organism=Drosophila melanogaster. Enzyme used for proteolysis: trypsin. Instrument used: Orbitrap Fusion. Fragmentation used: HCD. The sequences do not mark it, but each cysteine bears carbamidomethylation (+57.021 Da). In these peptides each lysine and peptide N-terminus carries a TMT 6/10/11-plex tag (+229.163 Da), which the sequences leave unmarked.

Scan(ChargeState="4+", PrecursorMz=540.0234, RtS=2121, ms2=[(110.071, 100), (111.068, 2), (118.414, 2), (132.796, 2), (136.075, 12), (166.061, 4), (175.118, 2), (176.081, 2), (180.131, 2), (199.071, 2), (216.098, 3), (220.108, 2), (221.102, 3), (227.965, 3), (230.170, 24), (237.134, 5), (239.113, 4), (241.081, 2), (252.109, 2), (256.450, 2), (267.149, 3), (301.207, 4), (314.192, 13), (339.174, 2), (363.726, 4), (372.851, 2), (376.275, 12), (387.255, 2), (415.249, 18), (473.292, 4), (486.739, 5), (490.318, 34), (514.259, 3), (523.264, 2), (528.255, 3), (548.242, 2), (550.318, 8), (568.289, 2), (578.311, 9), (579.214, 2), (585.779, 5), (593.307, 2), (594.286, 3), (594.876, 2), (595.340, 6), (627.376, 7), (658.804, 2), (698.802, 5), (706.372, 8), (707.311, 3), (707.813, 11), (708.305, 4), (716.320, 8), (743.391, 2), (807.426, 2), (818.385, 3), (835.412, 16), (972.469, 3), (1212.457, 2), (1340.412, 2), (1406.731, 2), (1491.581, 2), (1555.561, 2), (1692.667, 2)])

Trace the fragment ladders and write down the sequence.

Precursor at m/z 540.0234 and 4+, hence neutral mass 2156.064 Da.

y ions, from the C-terminus, starting at water plus a proton (19.018):
y1 376.275: +357.257 = K(+229.16)
y2 490.318: +114.043 = N
y3 627.376: +137.058 = H
What remains between the final y ion and the whole peptide (MH+)? 1529.70 = a stretch of undetermined residues

b series read N-terminus first; origin at a proton (1.007):
b1 301.207: +300.200 = A with the terminal +229.16
b2 415.249: +114.042 = N
b3 578.311: +163.062 = Y
b4 706.372: +128.061 = Q
b5 835.412: +129.040 = E
b6 972.469: +137.057 = H

From b 972.469, y 627.376 and the neutral mass: 558.23 = a stretch of undetermined residues

The steps fix ANYQEH<gap 558.23>HNK, where a mass stands for residues that they leave open.

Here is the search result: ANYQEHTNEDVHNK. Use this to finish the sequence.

558.23 Da is TNEDV, whose residues add up to 558.229.
Total: 2156.065 Da calculated, 2156.064 Da from the precursor.

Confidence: high, 99%
Peak assignments: 110.071 (imm(H)) | 490.318 (y2) | 230.170 (whole tag) | 415.249 (b2) | 835.412 (b5) | 314.192 (y3²⁺) | 136.075 (imm(Y)) | 376.275 (y1) | 578.311 (b3) | 716.320 (b10²⁺) | 550.318 (a3) | 706.372 (b4) | 627.376 (y3) | 486.739 (b6²⁺) | 237.134 (internal VH) | 301.207 (b1) | 239.113 (internal HT) | 473.292 (y2-NH3) | 363.726 (y4²⁺) | 707.311 (b10-H2O²⁺) | 216.098 (internal TN) | 528.255 (b7-H2O²⁺) | 594.286 (b8²⁺) | 972.469 (b6) | 221.102 (internal HT-H2O) | 818.385 (b5-NH3) | 593.307 (y8²⁺) | 658.804 (b9²⁺) | 252.109 (internal HN) | 387.255 (a2) | 180.131 (y1-NH3²⁺)